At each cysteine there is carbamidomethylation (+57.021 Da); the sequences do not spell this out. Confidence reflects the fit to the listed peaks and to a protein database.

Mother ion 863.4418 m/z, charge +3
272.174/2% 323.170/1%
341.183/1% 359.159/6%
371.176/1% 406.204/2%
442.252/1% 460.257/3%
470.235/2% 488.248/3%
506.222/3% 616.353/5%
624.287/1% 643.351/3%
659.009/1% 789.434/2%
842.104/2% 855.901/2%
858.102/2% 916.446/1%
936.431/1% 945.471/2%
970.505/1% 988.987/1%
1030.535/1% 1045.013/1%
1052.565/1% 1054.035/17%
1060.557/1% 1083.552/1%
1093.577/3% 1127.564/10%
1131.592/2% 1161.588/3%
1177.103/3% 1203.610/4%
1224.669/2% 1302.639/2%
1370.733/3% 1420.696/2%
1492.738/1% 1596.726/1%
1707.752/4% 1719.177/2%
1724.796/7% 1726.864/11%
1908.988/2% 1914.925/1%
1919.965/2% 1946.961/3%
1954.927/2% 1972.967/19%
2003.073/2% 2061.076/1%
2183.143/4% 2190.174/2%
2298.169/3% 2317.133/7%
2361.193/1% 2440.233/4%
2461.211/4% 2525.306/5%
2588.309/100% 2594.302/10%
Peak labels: 272.174 y2, 789.434 y7, 1972.967 y18, 2183.143 y20, 406.204 b3, 616.353 b5, 1946.961 b17, 1030.535 b18^2, 2317.133 b21, 1908.988 y18-CH4SO, 1954.927 y18-H2O, 1083.552 y20-NH3^2
Proposed sequence: KYNPIPSVQLM(+15.99)GNGFHFLAGEPR, probability 0.90
Monoisotopic mass: 2587.3006 Da
Intensity explained: 17%
Cleavages seen: 6 of 22
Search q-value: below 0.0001
Protein match: Complement component C6 (C6, P13671)
Taxon: Homo sapiens
Neutral mass: 2587.304 Da
Order not fixed by the main ion series: K1-N3, P4-I5, P6-H16, A19-E21, P22-R23

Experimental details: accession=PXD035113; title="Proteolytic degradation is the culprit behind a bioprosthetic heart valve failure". Sample species: Homo sapiens. The study asks which factors drive structural valve deterioration of bioprosthetic heart valves fixed with ethylene glycol diglycidyl ether (EGDE) instead of glutaraldehyde. Proteomes of EGDE-treated bioprosthetic valves explanted because of structural valve deterioration were compared with native aortic valves excised for calcific aortic valve disease. The peptides result from digestion with trypsin. The data come from maXis.